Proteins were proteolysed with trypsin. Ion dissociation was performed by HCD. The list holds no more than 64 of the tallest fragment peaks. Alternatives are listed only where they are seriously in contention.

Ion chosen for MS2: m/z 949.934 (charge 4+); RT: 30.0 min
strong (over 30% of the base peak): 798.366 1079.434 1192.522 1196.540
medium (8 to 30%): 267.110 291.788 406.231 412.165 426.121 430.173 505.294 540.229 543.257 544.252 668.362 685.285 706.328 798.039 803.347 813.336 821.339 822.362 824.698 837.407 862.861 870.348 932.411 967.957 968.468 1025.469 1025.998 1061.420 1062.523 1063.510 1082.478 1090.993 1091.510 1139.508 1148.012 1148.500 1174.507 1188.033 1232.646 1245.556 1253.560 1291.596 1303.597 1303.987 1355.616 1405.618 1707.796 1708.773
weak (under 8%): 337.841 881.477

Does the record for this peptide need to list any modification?
Modifications to report: none.

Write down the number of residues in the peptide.
32 residues in total.

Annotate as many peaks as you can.
y4 (406.231), y5 (505.294), y6 (668.362), y8 (881.477), y12 (1355.616), y15 (1707.796), y17++ (967.957), y18++ (1025.469), y19++ (1090.993), y20++ (1148.012), y21++ (1196.540), y21+++ (798.039), y22++ (1253.560), b2 (267.110), b3 (430.173), b4 (543.257), b5 (706.328), b6 (821.339), b8 (1079.434), b8++ (540.229), b9 (1192.522), b10 (1291.596), b11 (1405.618), y19-NH3++ (1082.478), y20-NH3++ (1139.508), y21-NH3++ (1188.033), b3-H2O (412.165), b6-H2O (803.347), b8-H2O (1061.420), b9-H2O (1174.507), y21+++ iso1 (798.366)

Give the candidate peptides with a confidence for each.
#1 EHYIYDEEIVNPNMDNINTHTEEDNVYVSATK (confident)

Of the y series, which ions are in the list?
y4, y5, y6, y8, y12, y15, y17, y18, y19, y20, y21 and y22.

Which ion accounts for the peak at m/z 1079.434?
For m/z 1079.434, the assignment is b8: the first 8 residues (EHYIYDEE), charge 1+.

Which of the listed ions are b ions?
b2, b3, b4, b5, b6, b8, b9, b10 and b11.

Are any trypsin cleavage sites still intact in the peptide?
None.